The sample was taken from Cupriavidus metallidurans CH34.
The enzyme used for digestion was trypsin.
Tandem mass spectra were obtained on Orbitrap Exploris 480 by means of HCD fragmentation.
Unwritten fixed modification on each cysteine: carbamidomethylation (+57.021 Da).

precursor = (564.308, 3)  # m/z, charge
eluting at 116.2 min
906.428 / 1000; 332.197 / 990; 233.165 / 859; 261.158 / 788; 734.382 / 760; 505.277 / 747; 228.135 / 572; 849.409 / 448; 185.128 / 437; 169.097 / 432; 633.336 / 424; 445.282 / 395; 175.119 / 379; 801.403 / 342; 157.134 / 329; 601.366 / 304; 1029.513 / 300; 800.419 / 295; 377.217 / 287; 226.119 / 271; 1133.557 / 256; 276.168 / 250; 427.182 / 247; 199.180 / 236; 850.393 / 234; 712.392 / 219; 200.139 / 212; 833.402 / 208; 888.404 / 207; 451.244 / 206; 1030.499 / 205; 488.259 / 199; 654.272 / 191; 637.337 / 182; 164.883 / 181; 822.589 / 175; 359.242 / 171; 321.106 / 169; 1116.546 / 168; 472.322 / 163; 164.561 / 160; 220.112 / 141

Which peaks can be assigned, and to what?
y1 +R: 175.119
y2 +T: 276.168
y3 +T: 377.217
y4 +Q: 505.277
y5 +Q: 633.336
y6 +T: 734.382
y7 +D: 849.409
y8 +G: 906.428
y10 +NL: 1133.557
b2 +LF: 261.158
b3 +A: 332.197
b4 +L: 445.282
a2: 233.165
int AL-28: 157.134
int AL: 185.128
int IN-28: 200.139
int IN: 228.135

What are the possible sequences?
LFALINLGDTQQTTR
Confidence in the match: 0.99

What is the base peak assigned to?
m/z 906.428 is identified as y8, representing the last 8 residues (GDTQQTTR), charge 1+.

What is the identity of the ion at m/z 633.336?
m/z 633.336 is assigned as y5, that is, the last 5 residues (QQTTR), charge 1+.

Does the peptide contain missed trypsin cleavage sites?
The peptide contains none.